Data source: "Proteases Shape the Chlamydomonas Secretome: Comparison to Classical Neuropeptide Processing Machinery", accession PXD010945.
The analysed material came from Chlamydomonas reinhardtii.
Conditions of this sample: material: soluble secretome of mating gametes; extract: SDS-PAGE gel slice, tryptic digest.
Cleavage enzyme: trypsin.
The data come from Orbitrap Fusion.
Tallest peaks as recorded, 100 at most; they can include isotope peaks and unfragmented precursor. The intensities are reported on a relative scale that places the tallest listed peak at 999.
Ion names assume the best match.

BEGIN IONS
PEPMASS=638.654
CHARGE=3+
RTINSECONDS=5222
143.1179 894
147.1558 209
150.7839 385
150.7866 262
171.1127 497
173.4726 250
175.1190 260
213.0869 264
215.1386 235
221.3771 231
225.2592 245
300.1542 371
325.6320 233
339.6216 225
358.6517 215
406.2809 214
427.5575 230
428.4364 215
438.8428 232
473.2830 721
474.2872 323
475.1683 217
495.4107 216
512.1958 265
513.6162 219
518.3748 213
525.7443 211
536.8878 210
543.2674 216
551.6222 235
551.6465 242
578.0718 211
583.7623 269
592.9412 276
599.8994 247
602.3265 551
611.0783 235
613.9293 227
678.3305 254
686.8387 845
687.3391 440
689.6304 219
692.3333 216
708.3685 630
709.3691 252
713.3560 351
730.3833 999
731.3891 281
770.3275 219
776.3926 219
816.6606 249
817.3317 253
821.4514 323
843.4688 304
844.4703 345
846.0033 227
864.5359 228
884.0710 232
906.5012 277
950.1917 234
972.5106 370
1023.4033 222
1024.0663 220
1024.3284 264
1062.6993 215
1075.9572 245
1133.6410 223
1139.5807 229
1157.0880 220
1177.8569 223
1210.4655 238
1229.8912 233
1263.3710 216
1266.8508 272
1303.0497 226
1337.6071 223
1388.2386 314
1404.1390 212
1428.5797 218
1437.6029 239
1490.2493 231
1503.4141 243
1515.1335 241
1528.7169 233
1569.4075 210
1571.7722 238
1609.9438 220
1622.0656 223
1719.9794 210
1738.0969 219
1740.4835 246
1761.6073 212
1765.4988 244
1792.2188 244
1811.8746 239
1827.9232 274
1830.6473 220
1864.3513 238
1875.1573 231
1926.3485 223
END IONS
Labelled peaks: 175.1190 [y1], 473.2830 [y4], 602.3265 [y5], 730.3833 [y6], 843.4688 [y7], 972.5106 [y8], 686.8387 [y12 2+], 171.1127 [b2], 300.1542 [b3], 713.3560 [y6-NH3], 678.3305 [y12-NH3 2+], 143.1179 [a2], 474.2872 [y4 M+1], 687.3391 [y12 2+ M+1], 731.3891 [y6 M+1]
Proposed sequence: GLELEPDSTELQEGLQR
How sure: 99%
Modifications: none; Calculated mass: 1912.9378 Da; Matched intensity: 27%; Bond coverage: 9 of 16; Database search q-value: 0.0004; Organism: Chlamydomonas reinhardtii; Precursor neutral mass: 1912.940 Da; Residues the ladder does not order: G1-L2, L4-E5, P6-T9, G14-Q16